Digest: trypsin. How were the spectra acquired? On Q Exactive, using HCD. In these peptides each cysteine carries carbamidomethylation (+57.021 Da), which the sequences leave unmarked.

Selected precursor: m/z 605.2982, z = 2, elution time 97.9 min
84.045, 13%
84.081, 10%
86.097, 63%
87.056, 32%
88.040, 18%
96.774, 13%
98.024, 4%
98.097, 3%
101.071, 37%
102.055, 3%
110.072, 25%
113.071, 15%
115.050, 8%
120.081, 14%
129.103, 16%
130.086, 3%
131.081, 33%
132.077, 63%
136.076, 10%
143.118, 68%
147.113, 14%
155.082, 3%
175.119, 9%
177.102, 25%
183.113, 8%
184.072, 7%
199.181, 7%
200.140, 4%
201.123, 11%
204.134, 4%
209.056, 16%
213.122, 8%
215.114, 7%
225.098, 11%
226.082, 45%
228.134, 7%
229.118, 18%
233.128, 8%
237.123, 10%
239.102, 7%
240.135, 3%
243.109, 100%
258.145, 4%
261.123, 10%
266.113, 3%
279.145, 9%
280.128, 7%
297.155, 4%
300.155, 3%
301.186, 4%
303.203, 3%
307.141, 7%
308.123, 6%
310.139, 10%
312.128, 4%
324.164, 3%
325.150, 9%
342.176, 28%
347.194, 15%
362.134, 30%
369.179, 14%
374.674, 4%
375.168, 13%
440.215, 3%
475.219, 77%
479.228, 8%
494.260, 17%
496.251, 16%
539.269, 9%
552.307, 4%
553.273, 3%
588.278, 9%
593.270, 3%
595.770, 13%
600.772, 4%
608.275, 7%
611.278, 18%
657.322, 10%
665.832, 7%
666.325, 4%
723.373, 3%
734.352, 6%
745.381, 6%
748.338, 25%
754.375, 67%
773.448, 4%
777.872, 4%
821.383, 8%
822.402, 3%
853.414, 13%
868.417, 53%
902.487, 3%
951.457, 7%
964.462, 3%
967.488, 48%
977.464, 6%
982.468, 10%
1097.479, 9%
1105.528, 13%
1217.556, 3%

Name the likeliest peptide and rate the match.
#1 NQVNPYFAEK 99%

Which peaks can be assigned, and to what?
147.11 -> y1, 347.19 -> y3, 494.26 -> y4, 657.32 -> y5, 754.38 -> y6, 868.42 -> y7, 967.49 -> y8, 243.11 -> b2, 342.18 -> b3, 553.27 -> b5, 129.10 -> y1-H2O, 130.09 -> y1-NH3, 258.15 -> y2-H2O, 369.18 -> y6-NH3^2, 539.27 -> y9-H2O^2, 225.10 -> b2-H2O, 226.08 -> b2-NH3, 324.16 -> b3-H2O, 325.15 -> b3-NH3, 87.06 -> a1, 215.11 -> a2, 375.17 -> internal NPY, 479.23 -> internal PYFA, 84.05 -> imm(E-H2O), 84.08 -> imm(K-NH3), 101.07 -> imm(Q), 102.06 -> imm(E), 120.08 -> imm(F), 136.08 -> imm(Y)

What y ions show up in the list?
y1, y3, y4, y5, y6, y7 and y8.

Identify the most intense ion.
Assignment for m/z 243.109: b2, i.e. the first 2 residues (NQ), charge 1+.

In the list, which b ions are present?
b2, b3 and b5.

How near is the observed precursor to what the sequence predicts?
The theoretical value, m/z 605.2986, yields a relative error of -0.6 ppm.